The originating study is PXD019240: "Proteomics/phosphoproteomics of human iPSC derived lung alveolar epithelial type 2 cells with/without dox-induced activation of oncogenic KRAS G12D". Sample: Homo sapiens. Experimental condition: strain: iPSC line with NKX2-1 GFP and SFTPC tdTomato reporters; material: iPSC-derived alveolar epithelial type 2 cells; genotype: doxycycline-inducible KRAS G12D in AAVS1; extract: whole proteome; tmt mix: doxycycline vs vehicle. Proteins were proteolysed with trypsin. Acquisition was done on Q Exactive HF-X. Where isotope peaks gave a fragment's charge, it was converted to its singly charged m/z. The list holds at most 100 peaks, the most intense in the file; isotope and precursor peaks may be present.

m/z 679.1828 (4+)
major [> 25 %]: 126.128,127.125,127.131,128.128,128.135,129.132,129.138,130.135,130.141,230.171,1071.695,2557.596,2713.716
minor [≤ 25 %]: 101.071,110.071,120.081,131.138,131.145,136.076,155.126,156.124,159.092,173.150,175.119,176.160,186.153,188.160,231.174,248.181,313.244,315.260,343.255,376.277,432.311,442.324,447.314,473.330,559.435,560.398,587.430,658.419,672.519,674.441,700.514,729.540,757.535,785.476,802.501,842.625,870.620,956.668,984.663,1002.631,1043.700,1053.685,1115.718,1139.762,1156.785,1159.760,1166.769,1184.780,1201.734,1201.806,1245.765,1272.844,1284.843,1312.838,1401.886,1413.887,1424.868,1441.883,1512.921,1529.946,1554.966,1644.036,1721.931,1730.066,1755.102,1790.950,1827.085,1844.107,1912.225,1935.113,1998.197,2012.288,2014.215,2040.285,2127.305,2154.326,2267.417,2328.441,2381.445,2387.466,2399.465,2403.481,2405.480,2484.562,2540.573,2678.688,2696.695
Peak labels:
101.071  imm Q
126.128  reporter ion
127.125  reporter ion
127.131  reporter ion
128.128  reporter ion
128.135  reporter ion
129.132  reporter ion
129.138  reporter ion
130.135  reporter ion
130.141  reporter ion
131.138  reporter ion
131.145  reporter ion
230.171  cleaved tag
231.174  cleaved tag iso1
376.277  y1
447.314  y2
559.435  a1
560.398  y3
587.430  b1
672.519  a2
674.441  y4
700.514  b2
729.540  a3
757.535  b3
785.476  y5-NH3
802.501  y5
842.625  a4
870.620  b4
956.668  a5
984.663  b5
1043.700  a6
1053.685  b6-H2O
1071.695  b6
1156.785  a7
1159.760  y6
1166.769  b7-H2O
1184.780  b7
1272.844  y7
1284.843  a8
1312.838  b8
1401.886  y8
1413.887  a9
1424.868  b9-NH3
1441.883  b9
1512.921  y9-NH3
1529.946  y9
1554.966  b10
1730.066  y11
1827.085  y12-NH3
1844.107  y12
1912.225  b11
2012.288  a12
2014.215  y14
2040.285  b12
2127.305  y15
2154.326  b13
2267.417  b14
2713.716  prec
Best match: (tmt)-K(tmt)LGINSLQELK(tmt)QNIAK(tmt) [high]
Modified residues: a TMT 6/10/11-plex tag on the N-terminus, a TMT 6/10/11-plex tag on K1, a TMT 6/10/11-plex tag on K11 and a TMT 6/10/11-plex tag on K16 | Formula: C111[13C]16H221N27[15N]4O32 | Theoretical neutral mass: 2712.7037 Da | Matched intensity: 82% | From protein: Tumor protein D52 (TPD52, P55327) | Taxon: Homo sapiens | Neutral mass: 2712.702 Da | Order not shown by the fragments: none